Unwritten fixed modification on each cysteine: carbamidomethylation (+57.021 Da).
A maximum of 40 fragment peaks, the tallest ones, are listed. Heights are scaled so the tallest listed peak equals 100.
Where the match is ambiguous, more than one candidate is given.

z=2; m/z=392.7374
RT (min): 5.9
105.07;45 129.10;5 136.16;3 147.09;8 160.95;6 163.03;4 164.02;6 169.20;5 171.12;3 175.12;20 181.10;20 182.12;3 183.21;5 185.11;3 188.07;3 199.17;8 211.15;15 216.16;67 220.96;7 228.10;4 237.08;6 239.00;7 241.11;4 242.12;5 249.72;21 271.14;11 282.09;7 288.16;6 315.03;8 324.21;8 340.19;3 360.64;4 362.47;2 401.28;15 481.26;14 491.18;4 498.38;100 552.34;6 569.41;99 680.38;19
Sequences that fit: {"SQAPLLR": 0.99}
Mods: none | Chemical formula: C34H61N11O10 | Calculated monoisotopic mass: 783.4603 Da | Precursor error: -0.1 ppm | Share of listed intensity explained: 66% | Bond coverage: 5 of 6 | Precursor neutral mass: 783.460 Da
Annotated peaks:
498.38 y4
569.41 y5
216.16 b2
249.72 y4 2+
175.12 y1
680.38 y6-NH3
401.28 y3
481.26 y4-NH3
271.14 y2-NH3
199.17 b2-NH3
552.34 y5-NH3
288.16 y2
188.07 a2

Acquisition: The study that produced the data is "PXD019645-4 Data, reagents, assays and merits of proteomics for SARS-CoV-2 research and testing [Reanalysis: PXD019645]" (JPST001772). Cell lysates digested, fractionated, analysed by LC-MS/MS on an Orbitrap Fusion Lumos. Cleaved with trypsin. Source instrument: Orbitrap Fusion Lumos. Fragment m/z values are accurate only to about 0.5.